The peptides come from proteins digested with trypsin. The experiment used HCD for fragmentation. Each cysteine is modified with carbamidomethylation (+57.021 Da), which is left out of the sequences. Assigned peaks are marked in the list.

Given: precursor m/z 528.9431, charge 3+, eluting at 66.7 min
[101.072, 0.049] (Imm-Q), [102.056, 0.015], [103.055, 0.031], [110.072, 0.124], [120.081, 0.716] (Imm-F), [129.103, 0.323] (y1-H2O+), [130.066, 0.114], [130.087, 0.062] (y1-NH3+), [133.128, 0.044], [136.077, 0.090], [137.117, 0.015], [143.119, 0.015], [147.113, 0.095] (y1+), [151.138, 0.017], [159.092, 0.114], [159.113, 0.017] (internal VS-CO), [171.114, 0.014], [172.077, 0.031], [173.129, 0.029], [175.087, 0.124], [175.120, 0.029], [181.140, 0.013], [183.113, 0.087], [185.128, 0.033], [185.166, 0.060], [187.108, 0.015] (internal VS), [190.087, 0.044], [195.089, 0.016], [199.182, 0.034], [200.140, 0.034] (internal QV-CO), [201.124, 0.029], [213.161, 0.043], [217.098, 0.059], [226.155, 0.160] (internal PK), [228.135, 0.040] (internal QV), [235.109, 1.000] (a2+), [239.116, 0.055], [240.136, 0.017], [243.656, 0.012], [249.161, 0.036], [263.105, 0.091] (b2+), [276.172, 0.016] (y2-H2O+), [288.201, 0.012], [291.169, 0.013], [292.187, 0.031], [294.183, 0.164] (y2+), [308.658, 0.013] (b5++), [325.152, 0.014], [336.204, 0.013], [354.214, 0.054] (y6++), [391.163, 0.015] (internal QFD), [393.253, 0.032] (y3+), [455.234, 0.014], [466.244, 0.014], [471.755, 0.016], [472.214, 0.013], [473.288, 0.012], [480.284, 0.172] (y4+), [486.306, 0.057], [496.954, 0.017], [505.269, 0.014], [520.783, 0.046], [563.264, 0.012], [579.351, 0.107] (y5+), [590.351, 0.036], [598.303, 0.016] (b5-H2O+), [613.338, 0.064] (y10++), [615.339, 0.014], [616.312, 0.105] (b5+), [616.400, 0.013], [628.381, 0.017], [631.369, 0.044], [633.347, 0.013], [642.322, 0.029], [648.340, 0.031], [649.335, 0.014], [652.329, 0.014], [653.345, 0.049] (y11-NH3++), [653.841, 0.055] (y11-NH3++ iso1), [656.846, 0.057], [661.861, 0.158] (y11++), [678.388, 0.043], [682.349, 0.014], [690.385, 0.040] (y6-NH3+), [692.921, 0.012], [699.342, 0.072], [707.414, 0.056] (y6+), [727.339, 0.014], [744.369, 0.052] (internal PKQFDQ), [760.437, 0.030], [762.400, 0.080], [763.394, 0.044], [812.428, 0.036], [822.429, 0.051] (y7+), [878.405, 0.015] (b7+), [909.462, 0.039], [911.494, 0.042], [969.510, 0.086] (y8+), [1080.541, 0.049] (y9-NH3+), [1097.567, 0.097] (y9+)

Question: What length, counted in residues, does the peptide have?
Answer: 13 amino acid residues.

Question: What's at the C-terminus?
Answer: That is lysine (K).

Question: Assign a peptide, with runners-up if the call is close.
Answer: DFPKQFDQVSVFK
Reliability: 99%
Alternatives: none close

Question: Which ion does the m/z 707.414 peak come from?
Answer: What appears at m/z 707.414 is y6+, namely the last 6 residues (QVSVFK), charge 1+.

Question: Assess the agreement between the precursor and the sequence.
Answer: Calculated m/z 528.9401 implies an error of +5.7 ppm.